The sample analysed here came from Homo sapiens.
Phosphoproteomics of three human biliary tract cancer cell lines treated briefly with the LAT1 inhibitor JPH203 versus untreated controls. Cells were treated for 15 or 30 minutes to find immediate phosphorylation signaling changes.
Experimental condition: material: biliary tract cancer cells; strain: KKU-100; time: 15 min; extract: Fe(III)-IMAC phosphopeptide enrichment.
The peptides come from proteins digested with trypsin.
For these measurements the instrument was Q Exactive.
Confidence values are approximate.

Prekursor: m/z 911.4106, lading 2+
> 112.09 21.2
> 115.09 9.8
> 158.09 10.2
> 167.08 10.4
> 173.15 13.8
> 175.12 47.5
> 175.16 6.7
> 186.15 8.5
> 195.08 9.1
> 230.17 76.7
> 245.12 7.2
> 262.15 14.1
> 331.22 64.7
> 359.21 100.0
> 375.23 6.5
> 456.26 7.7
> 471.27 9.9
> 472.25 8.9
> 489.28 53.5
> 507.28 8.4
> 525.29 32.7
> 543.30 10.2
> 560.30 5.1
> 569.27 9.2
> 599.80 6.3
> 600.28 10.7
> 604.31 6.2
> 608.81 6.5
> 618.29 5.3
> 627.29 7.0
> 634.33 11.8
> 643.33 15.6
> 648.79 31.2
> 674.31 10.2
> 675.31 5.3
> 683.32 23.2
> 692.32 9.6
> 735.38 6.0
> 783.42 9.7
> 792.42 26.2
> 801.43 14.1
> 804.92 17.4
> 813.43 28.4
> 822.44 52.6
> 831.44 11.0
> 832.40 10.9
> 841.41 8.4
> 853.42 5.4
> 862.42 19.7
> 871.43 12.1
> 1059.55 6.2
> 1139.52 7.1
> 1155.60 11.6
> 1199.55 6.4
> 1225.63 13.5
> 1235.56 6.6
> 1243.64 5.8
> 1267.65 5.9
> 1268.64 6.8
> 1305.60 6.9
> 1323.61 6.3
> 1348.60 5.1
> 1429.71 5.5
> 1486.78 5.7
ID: [TMT6plex]-EPS[Phospho]PVRY[Phospho]DNLSR
Conf.: secure
PTMs: a TMT 6/10/11-plex tag on the N-terminus, phosphorylation on S3 and phosphorylation on Y7
Elemental formula: C69[13C]4H119N20[15N]O29P2
Calculated mass: 1820.8062 Da
Precursor error: +0.2 ppm
Intensity explained: 53%
Residues whose order the peaks leave open: P4-Y7
Peak assignments: 112.09 imm R-NH3, 158.09 y1-NH3+, 175.12 y1+, 230.17 cleaved tag, 245.12 y2-NH3+, 262.15 y2+, 331.22 a1+, 359.21 b1+, 375.23 y3+, 456.26 b2+, 471.27 y4-H2O+, 472.25 y4-NH3+, 489.28 y4+, 525.29 b3-H3PO4+, 600.28 y9++, 604.31 y5+, 618.29 b8-H3PO4++, 675.31 b9-H3PO4++, 683.32 y11-H3PO4++, 862.42 prec-H3PO4++, 1199.55 y9+, 1235.56 b8-H3PO4+